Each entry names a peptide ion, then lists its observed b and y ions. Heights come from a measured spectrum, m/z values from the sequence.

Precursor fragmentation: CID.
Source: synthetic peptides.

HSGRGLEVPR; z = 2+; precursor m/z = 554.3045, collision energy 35
175.119	10	y1
225.098	7	b2
248.125	3	b5^2
272.172	14	y2
304.667	2	b6^2
335.698	5	y6^2
369.188	3	b7^2
371.240	79	y3
413.748	8	y7^2
418.722	12	b8^2
438.221	11	b4
442.259	12	y8^2
467.249	6	b9^2
485.775	10	y9^2
495.242	2	b5
500.283	10	y4
608.326	6	b6
613.367	2	y5
670.388	34	y6
737.369	100	b7
836.437	34	b8
883.511	2	y8
933.490	11	b9
970.543	2	y9

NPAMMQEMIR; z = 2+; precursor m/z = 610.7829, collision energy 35
175.119	5	y1
212.103	18	b2
283.140	25	b3
288.203	30	y2
404.196	4	y6^2
414.181	24	b4
419.243	16	y3
469.716	7	y7^2
505.235	15	y8^2
545.221	15	b5
548.286	40	y4
553.761	88	y9^2
673.280	9	b6
676.345	50	y5
802.322	10	b7
807.385	100	y6
933.363	17	b8
938.426	87	y7
1009.463	23	y8
1046.447	17	b9
1106.516	2	y9

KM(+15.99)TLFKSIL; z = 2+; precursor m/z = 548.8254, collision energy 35
245.186	9	y2
276.138	7	b2
332.218	4	y3
377.185	4	b3
383.220	4	b6^2
426.736	9	b7^2
460.313	29	y4
483.278	100	b8^2
484.778	4	y8^2
490.269	11	b4
607.381	13	y5
637.338	35	b5
720.465	4	y6
765.433	40	b6
821.513	18	y7
852.465	7	b7
965.549	4	b8
968.549	33	y8